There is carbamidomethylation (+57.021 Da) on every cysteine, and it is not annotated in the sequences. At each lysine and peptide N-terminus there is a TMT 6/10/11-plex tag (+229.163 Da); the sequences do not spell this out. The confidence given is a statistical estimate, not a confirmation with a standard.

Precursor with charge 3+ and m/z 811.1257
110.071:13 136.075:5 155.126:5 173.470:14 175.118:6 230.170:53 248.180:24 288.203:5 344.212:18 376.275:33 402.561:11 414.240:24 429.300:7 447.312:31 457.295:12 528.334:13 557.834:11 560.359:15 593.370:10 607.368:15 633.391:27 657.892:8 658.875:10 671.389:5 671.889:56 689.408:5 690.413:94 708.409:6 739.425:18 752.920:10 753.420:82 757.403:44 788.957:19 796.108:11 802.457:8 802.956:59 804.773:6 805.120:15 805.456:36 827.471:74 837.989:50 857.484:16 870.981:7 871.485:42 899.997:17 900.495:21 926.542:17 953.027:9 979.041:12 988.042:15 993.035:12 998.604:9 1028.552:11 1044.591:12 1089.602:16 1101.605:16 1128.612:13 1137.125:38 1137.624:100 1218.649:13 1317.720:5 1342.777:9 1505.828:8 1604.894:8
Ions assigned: 376.275: y1, 447.312: y2, 633.391: y3, 690.413: y4, 827.471: y5, 414.240: y5(2+), 926.542: y6, 1089.602: y7, 1218.649: y8, 1317.720: y9, 837.989: y10(2+), 988.042: y13(2+), 1044.591: y14(2+), 344.212: b1, 457.295: b2, 528.334: b3, 757.403: b5, 557.834: b6(2+), 607.368: b7(2+), 1342.777: b8, 671.889: b8(2+), 1505.828: b9, 753.420: b9(2+), 1604.894: b10, 802.956: b10(2+), 871.485: b11(2+), 899.997: b12(2+), 993.035: b13(2+), 1028.552: b14(2+), 979.041: y13-H2O(2+), 429.300: a2, 805.120: prec-H2O(3+), 805.456: prec-NH3(3+), 110.071: immonium H, 136.075: immonium Y, 230.170: intact tag, 900.495: b12(2+)+i
Top candidate: NLANDKVEYVHGWAK (confidence 0.99)
Precursor mass error: -3.1 ppm
Protein: Glutathione reductase (CTHT_0001910, G0RZ70)
Measured neutral mass: 2430.355 Da
Order taken from the database: N4-D5

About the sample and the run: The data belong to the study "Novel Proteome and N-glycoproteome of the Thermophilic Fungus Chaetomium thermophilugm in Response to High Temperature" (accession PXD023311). The sample was prepared from Thermochaetoides thermophila. Sample conditions: strain: CGMCC 3.17990; material: mycelium; medium: CCM medium; time: 3 days growth; temperature: 30, 50 and 55 °C mixed in one TMT set; fraction: 13. Proteolytic enzyme: trypsin. Note that the data were acquired on Q Exactive Plus with HCD fragmentation.